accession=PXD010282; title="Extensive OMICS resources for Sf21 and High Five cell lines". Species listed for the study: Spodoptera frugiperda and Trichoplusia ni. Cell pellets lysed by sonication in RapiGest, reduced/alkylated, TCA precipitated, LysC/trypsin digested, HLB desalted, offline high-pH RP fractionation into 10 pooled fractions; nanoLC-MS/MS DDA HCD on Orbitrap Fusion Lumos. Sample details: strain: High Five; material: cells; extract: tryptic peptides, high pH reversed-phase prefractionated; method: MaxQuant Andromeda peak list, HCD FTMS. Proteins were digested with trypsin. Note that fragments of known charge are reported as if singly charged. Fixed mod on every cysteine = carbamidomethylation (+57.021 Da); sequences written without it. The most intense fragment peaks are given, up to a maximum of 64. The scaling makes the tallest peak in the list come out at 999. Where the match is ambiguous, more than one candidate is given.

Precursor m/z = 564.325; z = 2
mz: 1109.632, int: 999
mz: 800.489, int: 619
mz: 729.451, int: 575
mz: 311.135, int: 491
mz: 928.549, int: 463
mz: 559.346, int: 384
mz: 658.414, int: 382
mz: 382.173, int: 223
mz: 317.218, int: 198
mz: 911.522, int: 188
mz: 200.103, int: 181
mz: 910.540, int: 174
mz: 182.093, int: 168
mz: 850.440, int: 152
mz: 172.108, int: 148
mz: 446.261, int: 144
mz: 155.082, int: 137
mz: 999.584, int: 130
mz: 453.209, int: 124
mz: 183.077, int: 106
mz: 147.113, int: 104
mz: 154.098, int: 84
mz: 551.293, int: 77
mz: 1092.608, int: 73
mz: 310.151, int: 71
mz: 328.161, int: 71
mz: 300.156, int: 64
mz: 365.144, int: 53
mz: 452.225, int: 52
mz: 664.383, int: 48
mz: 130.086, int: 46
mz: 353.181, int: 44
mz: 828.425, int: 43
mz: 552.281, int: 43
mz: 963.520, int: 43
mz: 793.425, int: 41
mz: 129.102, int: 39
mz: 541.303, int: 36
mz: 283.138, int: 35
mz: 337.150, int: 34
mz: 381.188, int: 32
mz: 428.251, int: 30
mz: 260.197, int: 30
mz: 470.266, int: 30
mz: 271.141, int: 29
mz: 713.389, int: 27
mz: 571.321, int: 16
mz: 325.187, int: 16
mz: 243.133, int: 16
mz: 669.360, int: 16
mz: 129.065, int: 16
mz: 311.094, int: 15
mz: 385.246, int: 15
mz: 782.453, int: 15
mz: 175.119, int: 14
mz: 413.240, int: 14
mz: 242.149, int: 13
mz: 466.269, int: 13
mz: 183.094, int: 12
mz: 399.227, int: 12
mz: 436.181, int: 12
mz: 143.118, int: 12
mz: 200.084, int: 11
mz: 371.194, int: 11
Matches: {"QAQAAVLEGIK": "very strong"}
Mods: none
Elemental formula: C49H86N14O16
Monoisotopic mass: 1126.6346 Da
Cleavages seen: 10 of 10
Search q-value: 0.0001
From protein: Probable rRNA-processing protein EBP2 homolog (LOC113495264, A0A7E5VN60)
Taxon: Trichoplusia ni
Precursor neutral mass: 1126.635 Da
Order not fixed by the main ion series: none
Annotation: 147.113 [y1]; 260.197 [y2]; 317.218 [y3]; 446.261 [y4]; 559.346 [y5]; 658.414 [y6]; 729.451 [y7]; 800.489 [y8]; 928.549 [y9]; 999.584 [y10]; 200.103 [b2]; 328.161 [b3]; 129.102 [y1-H2O]; 130.086 [y1-NH3]; 428.251 [y4-H2O]; 910.540 [y9-H2O]; 911.522 [y9-NH3]; 182.093 [b2-H2O]; 183.077 [b2-NH3]; 310.151 [b3-H2O]; 311.135 [b3-NH3]; 381.188 [b4-H2O]; 382.173 [b4-NH3]; 452.225 [b5-H2O]; 453.209 [b5-NH3]; 551.293 [b6-H2O]; 552.281 [b6-NH3]; 664.383 [b7-H2O]; 793.425 [b8-H2O]; 850.440 [b9-H2O]; 963.520 [b10-H2O]; 172.108 [a2]; 242.149 [internal-AAV]; 243.133 [internal-LE]; 271.141 [internal-AQA]; 300.156 [internal-LEG]; 399.227 [internal-VLEG]; 413.240 [internal-AVLE]